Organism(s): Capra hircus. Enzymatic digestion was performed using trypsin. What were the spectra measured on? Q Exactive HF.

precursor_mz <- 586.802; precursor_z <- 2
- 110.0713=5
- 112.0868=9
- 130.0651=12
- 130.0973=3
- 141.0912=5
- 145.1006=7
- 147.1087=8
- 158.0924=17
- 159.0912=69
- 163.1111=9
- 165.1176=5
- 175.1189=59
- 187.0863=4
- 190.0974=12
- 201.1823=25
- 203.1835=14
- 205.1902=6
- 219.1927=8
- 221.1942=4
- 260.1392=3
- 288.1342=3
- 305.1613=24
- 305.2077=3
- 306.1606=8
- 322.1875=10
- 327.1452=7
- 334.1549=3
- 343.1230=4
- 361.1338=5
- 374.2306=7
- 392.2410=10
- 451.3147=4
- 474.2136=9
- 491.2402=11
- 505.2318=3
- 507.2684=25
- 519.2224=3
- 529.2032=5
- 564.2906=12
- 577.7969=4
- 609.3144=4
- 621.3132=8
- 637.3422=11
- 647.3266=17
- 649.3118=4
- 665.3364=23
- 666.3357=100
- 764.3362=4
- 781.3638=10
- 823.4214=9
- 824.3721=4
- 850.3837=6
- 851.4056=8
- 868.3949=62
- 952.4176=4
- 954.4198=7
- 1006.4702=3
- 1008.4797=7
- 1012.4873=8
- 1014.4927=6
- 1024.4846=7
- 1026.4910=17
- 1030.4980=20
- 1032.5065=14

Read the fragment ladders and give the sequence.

The neutral mass of the precursor (m/z 586.802, 2+) is 1171.589 Da.

y ladder (C-terminus first), start = water + proton (19.018):
y1 175.1189: +156.1011 = R
y2 322.1875: +147.0686 = F
y4 609.3144: +287.1269 = a gap, perhaps M + R, or T + W
y5 666.3357: +57.0213 = G
y6 781.3638: +115.0281 = D
From the last y ion to the whole peptide (MH+): 391.23 = S with the terminal +304.21

Take a proton (1.007) as the start and read the b series from the N-terminus:
b1 392.2410: +391.2337 = S with the terminal +304.21
b2 507.2684: +115.0274 = D
b3 564.2906: +57.0222 = G
b4 665.3364: +101.0458 = T
The whole peptide (MH+ - H2O) lies 489.25 above the last b ion, matching residues left unassigned

b 665.3364 plus y 322.1875 differs from the neutral mass plus two protons by 186.08 = W

Calculated mass 1171.593 Da; matched peptide [+304.2054]-SDGTWFR.

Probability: 99%
Peak assignments:
175.1189: y1
322.1875: y2
609.3144: y4
305.1613: y4 2+
666.3357: y5
781.3638: y6
392.2410: b1
507.2684: b2
564.2906: b3
665.3364: b4
158.0924: y1-NH3
491.2402: y3-NH3
649.3118: y5-NH3
764.3362: y6-NH3
647.3266: b4-H2O
637.3422: a4
577.7969: prec-H2O 2+
260.1392: internal TW-CO
288.1342: internal TW
306.1606: internal WF-CO
334.1549: internal WF
112.0868: imm R-NH3
159.0912: imm W